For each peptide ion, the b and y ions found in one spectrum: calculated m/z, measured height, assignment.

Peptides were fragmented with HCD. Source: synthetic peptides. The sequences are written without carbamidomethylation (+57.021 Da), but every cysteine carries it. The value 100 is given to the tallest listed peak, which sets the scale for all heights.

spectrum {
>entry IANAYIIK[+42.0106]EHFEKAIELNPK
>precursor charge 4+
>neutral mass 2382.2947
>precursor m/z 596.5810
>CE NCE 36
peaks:
Mz 147.113 Int 16 y1
Mz 185.128 Int 51 b2
Mz 244.166 Int 100 y2
Mz 299.171 Int 21 b3
Mz 358.208 Int 24 y3
Mz 370.208 Int 7 b4
Mz 471.293 Int 18 y4
Mz 533.272 Int 5 b5
Mz 579.989 Int 7 y14³⁺
Mz 594.835 Int 3 y10²⁺
Mz 595.330 Int 4 b15³⁺
Mz 600.335 Int 26 y5
Mz 617.684 Int 2 y15³⁺
Mz 663.364 Int 25 y11²⁺
Mz 713.419 Int 14 y6
Mz 727.886 Int 12 y12²⁺
Mz 784.456 Int 16 y7
Mz 812.938 Int 49 y13²⁺
Mz 869.480 Int 63 y14²⁺
Mz 912.551 Int 10 y8
Mz 926.022 Int 33 y15²⁺
Mz 1007.554 Int 17 y16²⁺
Mz 1041.594 Int 13 y9
Mz 1188.662 Int 15 y10
Mz 1325.721 Int 8 y11
Mz 1454.764 Int 6 y12
Mz 1624.869 Int 2 y13
}

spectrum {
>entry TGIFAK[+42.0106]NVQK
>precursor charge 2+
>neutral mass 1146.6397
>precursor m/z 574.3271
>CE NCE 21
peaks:
Mz 147.113 Int 15 y1
Mz 159.076 Int 5 b2
Mz 272.160 Int 41 b3
Mz 275.171 Int 8 y2
Mz 374.240 Int 2 y3
Mz 419.229 Int 9 b4
Mz 438.751 Int 35 y7²⁺
Mz 488.283 Int 15 y4
Mz 490.266 Int 9 b5
Mz 495.293 Int 27 y8²⁺
Mz 523.803 Int 2 y9²⁺
Mz 658.388 Int 28 y5
Mz 660.372 Int 7 b6
Mz 729.425 Int 46 y6
Mz 774.414 Int 1 b7
Mz 873.483 Int 7 b8
Mz 876.494 Int 100 y7
Mz 989.578 Int 4 y8
Mz 1001.541 Int 12 b9
Mz 1046.599 Int 2 y9
}

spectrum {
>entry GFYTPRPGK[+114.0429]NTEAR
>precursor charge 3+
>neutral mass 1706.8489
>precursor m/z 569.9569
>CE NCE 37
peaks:
Mz 175.119 Int 13 y1
Mz 205.097 Int 8 b2
Mz 246.156 Int 25 y2
Mz 368.160 Int 4 b3
Mz 375.199 Int 2 y3
Mz 469.208 Int 2 b4
Mz 476.246 Int 3 y4
Mz 493.754 Int 9 y8²⁺
Mz 571.805 Int 4 y9²⁺
Mz 590.289 Int 6 y5
Mz 620.331 Int 100 y10²⁺
Mz 670.855 Int 40 y11²⁺
Mz 752.387 Int 74 y12²⁺
Mz 889.449 Int 2 y7
Mz 986.501 Int 32 y8
}

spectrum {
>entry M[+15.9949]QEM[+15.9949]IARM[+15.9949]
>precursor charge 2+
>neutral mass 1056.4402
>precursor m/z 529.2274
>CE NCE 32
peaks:
Mz 166.053 Int 74 y1
Mz 276.101 Int 47 b2
Mz 322.154 Int 46 y2
Mz 393.191 Int 100 y3
Mz 405.144 Int 34 b3
Mz 446.704 Int 24 b7²⁺
Mz 506.276 Int 66 y4
Mz 552.179 Int 13 b4
Mz 653.311 Int 64 y5
Mz 782.354 Int 94 y6
Mz 892.402 Int 9 b7
Mz 910.412 Int 13 y7
}